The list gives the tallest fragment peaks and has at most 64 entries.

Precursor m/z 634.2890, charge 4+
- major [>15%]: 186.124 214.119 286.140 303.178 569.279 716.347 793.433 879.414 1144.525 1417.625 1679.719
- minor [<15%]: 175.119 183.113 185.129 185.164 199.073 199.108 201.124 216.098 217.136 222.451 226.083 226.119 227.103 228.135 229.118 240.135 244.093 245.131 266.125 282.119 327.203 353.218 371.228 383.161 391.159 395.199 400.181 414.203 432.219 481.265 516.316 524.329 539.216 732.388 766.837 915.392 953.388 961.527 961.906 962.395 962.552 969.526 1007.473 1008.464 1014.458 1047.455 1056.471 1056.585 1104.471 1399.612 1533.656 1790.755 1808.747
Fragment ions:
175.12: y1
303.18: y3
432.22: y4
569.28: y5
716.35: y6
879.41: y7
1007.47: y8
1144.53: y9
1417.63: y12
1679.72: y14
1808.75: y15
961.91: y16^2+
1104.47: y19^2+
214.12: b2
327.20: b3
1399.61: y12-18
1790.76: y15-18
953.39: y16-17^2+
186.12: a2
201.12: int. LD-28
216.10: int. NE-28
226.08: int. NE-18
228.14: int. LN
229.12: int. LD
244.09: int. NE
266.13: int. HQ
286.14: int. LDG
391.16: int. NEF
400.18: int. DGLN
Peptide: NVLDGLNEFDGTDHQYFHEGAR
Confidence: 0.99
Elemental formula: C110H156N32O38
Calculated monoisotopic mass: 2533.1258 Da
Intensity explained: 72%
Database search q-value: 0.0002
From protein: 1,4-alpha-glucan-branching enzyme (BJF96_g6249, A0A2J8DY59)
Location: 298-319
Species: Verticillium dahliae
Measured neutral mass: 2533.127 Da
Order not fixed by the main ion series: N1-V2, D4-L6, F9-D10, G11-D13, G20-A21

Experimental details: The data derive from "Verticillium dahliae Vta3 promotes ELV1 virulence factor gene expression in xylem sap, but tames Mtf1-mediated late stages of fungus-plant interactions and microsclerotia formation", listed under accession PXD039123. Taxonomy: Verticillium dahliae JR2. Recorded for this sample: strain: JR2; material: mycelium; medium: potato dextrose medium; time: 5 days growth; extract: GFP-Trap pull-down eluate. Digested with trypsin. Analysis was carried out on Q Exactive HF. Note that fragments of known charge are reported as if singly charged.